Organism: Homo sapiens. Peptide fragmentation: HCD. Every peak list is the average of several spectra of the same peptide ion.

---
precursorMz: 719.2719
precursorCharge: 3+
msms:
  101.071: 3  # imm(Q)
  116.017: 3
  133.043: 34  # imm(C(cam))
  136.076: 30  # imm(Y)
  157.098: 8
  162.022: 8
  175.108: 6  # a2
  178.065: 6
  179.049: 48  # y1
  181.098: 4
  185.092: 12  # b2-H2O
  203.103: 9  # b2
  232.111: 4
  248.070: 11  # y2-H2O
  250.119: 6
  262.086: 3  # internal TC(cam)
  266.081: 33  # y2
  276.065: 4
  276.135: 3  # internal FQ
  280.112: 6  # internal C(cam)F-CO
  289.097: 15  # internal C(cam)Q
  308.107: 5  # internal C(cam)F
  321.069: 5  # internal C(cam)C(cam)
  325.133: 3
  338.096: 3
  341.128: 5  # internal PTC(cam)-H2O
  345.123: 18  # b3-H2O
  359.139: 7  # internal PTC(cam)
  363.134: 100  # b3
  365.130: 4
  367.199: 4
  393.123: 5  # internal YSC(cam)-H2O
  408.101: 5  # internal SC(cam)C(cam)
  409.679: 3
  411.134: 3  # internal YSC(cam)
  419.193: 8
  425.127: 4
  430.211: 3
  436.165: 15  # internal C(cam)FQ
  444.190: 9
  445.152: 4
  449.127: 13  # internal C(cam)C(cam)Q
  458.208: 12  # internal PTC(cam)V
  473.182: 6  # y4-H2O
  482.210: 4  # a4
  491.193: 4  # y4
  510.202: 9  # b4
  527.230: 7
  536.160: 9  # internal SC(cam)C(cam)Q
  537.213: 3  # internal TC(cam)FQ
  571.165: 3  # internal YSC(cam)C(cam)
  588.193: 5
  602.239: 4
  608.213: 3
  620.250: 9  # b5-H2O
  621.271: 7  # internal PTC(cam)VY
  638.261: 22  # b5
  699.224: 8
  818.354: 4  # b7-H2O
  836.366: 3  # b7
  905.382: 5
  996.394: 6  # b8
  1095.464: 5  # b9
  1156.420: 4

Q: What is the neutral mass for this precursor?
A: It comes to 2154.794 Da, via (m/z − 1.00728) × 3.

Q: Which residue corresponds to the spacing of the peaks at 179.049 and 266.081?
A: The observed gap, 87.032, agrees with the residue mass of serine (S), 87.032.

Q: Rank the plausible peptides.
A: TTC(cam)FQPTC(cam)VYSC(cam)C(cam)QPSC(cam) (prob. 99%)